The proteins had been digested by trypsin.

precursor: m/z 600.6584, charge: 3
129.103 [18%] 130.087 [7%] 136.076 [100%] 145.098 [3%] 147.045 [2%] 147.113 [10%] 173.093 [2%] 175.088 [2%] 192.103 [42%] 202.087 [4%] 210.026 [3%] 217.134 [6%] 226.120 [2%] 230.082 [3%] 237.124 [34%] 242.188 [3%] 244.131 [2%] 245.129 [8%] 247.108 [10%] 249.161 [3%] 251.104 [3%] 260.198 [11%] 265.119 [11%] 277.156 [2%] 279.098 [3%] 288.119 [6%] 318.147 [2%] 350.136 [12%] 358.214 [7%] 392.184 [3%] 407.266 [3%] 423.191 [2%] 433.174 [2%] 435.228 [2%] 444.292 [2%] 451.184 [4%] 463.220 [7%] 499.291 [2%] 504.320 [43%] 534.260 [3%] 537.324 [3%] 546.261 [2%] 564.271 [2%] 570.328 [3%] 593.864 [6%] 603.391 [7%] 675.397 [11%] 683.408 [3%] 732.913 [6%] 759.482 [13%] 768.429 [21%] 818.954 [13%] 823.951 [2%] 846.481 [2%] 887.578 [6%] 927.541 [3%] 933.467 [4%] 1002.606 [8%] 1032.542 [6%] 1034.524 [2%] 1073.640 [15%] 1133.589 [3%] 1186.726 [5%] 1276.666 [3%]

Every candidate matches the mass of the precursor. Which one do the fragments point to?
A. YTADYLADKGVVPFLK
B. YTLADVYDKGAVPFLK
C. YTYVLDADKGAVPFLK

The answer is A.

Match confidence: 99%
Peaks accounted for: y1-H2O 129.103, y1-NH3 130.087, Y immonium 136.076, internal TA-CO 145.098, y1 147.113, internal TA 173.093, internal PF-CO 217.134, a2 237.124, y2-H2O 242.188, internal DK 244.131, internal PF 245.129, b2-H2O 247.108, internal YL-CO 249.161, internal DY-CO 251.104, y2 260.198, b2 265.119, internal YL 277.156, internal DY 279.098, internal TAD 288.119, b3-H2O 318.147, internal ADY 350.136, internal PFL 358.214, internal DYL 392.184, y3 407.266, a4 423.191, b4-H2O 433.174, y8++ 444.292, b4 451.184, internal ADYL 463.220, y4 504.320, y10++ 537.324, y11++ 593.864, y5 603.391, y12++ 675.397, y13++ 732.913, y7 759.482, y14++ 768.429, y15++ 818.954, y8 887.578, y9 1002.606, y10 1073.640, y11 1186.726